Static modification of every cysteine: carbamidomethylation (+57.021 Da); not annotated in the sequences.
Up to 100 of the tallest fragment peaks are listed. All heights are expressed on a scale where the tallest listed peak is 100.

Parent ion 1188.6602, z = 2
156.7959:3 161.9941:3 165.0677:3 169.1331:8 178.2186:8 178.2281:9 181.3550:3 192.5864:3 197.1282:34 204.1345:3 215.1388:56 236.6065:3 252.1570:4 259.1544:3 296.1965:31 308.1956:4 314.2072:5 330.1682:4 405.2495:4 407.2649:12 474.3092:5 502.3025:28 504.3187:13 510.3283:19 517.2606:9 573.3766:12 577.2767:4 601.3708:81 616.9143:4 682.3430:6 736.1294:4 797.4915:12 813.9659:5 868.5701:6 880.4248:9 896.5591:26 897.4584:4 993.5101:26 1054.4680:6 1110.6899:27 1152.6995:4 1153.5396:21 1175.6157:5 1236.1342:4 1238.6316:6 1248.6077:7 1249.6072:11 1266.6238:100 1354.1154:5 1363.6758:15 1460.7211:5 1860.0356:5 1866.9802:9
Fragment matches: y2 +PV at 215.1388; y3 +V at 314.2072; y5 +PV at 510.3283; y11 at 1110.6899; b11 at 1054.4680; b12 +V at 1153.5396; b13 +L at 1266.6238; b14 +P at 1363.6758; b15 +P at 1460.7211; b19 at 1866.9802; y2-H2O at 197.1282; y3-H2O at 296.1965; b13-H2O at 1248.6077; b13-NH3 at 1249.6072; a13 at 1238.6316; int LPP at 308.1956; int LPPP at 405.2495; int VLPP at 407.2649; int PPPPL at 502.3025; int PPPLV at 504.3187; int PPPPLV at 601.3708
Candidates:
  LCPGGAGGQQQVLPPPPLVPVVPV	0.90
Mods: only the fixed ones
Theoretical neutral mass: 2375.3035 Da
Precursor mass error: +1.0 ppm
Share of listed intensity explained: 70%
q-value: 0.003
Neutral mass: 2375.306 Da

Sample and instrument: In terms of species, the sample is from Homo sapiens. Digest: trypsin. Mass spectrometer Orbitrap Fusion Lumos, fragmentation HCD.